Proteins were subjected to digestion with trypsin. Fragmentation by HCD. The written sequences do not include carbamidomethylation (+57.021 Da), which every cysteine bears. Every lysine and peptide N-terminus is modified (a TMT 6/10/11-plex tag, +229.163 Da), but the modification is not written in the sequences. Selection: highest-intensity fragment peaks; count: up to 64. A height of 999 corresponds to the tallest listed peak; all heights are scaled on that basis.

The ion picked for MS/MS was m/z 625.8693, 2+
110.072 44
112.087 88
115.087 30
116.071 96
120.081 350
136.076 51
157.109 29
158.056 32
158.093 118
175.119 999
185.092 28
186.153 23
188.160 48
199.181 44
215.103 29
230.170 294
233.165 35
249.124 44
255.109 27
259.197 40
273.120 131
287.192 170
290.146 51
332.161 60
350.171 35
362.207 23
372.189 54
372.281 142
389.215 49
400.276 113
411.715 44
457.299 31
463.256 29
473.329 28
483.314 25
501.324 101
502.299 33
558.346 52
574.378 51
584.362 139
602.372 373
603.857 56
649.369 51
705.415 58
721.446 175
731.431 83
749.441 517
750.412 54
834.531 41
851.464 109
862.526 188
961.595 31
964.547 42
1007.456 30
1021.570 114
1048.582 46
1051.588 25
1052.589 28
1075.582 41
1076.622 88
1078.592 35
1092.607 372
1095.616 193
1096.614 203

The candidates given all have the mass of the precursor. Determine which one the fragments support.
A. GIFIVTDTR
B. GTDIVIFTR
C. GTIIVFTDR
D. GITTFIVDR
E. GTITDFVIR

Option D. Matches among the b and y ions: 6 for A, 4 for B, 8 for C, 16 for D and 8 for E.

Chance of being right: 99%
Fragment matches:
112.087 immonium R-NH3
120.081 immonium F
157.109 y1-H2O
158.093 y1-NH3
175.119 y1
215.103 int. VD
230.170 intact tag
249.124 int. TF
259.197 a1
273.120 y2-NH3
287.192 b1
290.146 y2
332.161 int. TTF-H2O
350.171 int. TTF
362.207 int. TFI
372.189 y3-NH3
372.281 a2
389.215 y3
400.276 b2
463.256 int. ITTF
473.329 a3
483.314 b3-H2O
501.324 b3
502.299 y4
574.378 a4
584.362 b4-H2O
602.372 b4
649.369 y5
721.446 a5
731.431 b5-H2O
749.441 b5
750.412 y6
834.531 a6
851.464 y7
862.526 b6
961.595 b7
964.547 y8
1076.622 b8